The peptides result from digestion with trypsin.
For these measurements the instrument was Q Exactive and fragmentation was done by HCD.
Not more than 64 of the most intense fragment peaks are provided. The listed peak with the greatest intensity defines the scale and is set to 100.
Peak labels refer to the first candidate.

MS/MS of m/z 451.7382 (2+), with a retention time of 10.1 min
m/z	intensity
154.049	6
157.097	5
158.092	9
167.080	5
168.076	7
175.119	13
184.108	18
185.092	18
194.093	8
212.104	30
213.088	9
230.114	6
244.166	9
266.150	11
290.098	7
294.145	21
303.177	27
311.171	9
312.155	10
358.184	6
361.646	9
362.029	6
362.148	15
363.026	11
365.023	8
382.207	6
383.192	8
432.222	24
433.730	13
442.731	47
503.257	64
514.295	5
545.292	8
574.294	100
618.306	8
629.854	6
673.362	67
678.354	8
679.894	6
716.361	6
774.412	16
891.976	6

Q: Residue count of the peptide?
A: It contains 9 residues.

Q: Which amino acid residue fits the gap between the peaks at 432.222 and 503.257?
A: With a residue mass of 71.037, alanine (A) matches the gap of 71.035.

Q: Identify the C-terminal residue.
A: R (arginine).

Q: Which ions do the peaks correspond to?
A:
mz,ion
175.12,y1
303.18,y3
432.22,y4
503.26,y5
574.29,y6
673.36,y7
774.41,y8
230.11,b2
158.09,y1-17
212.10,b2-18
213.09,b2-17
311.17,b3-18
312.16,b3-17
382.21,b4-18
383.19,b4-17
442.73,prec-18^2+

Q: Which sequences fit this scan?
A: QTVAAEGAR - 99%

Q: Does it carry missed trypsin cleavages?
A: Zero missed sites.